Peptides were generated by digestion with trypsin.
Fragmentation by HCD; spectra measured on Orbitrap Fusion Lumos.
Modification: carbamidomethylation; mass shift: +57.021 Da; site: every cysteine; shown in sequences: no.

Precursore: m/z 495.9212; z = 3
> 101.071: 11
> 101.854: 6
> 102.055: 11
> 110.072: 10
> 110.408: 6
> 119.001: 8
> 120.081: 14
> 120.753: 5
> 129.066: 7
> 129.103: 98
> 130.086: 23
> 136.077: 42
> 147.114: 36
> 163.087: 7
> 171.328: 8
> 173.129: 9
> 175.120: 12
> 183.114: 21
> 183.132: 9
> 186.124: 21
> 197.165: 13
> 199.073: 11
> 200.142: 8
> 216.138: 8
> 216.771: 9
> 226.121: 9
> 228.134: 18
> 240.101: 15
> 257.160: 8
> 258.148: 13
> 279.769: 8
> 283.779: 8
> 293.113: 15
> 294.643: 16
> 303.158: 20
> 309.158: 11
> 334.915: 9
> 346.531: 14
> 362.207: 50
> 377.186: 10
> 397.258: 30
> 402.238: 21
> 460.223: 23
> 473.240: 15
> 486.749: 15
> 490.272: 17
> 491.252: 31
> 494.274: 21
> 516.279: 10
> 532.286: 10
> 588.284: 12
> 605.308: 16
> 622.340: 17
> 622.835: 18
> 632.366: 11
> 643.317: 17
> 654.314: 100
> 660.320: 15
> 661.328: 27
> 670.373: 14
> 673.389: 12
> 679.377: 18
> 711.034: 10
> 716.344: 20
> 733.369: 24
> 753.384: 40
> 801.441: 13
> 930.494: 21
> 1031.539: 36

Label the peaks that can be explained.
101.07 [immonium Q]; 102.06 [immonium E]; 120.08 [immonium F]; 129.10 [y1-H2O]; 130.09 [y1-NH3]; 136.08 [immonium Y]; 147.11 [y1]; 200.14 [internal QV-CO]; 216.14 [b2]; 228.13 [internal QV]; 258.15 [y2-NH3]; 293.11 [internal YE]; 294.64 [b5-NH3(2+)]; 303.16 [b5(2+)]; 362.21 [y3]; 460.22 [b4-NH3]; 473.24 [y4-H2O]; 491.25 [y4]; 588.28 [b5-NH3]; 605.31 [b5]; 654.31 [y5]; 716.34 [b6-NH3]; 733.37 [b6]; 753.38 [y6]

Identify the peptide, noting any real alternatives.
KSFNQQVYESQK
P(correct): 99%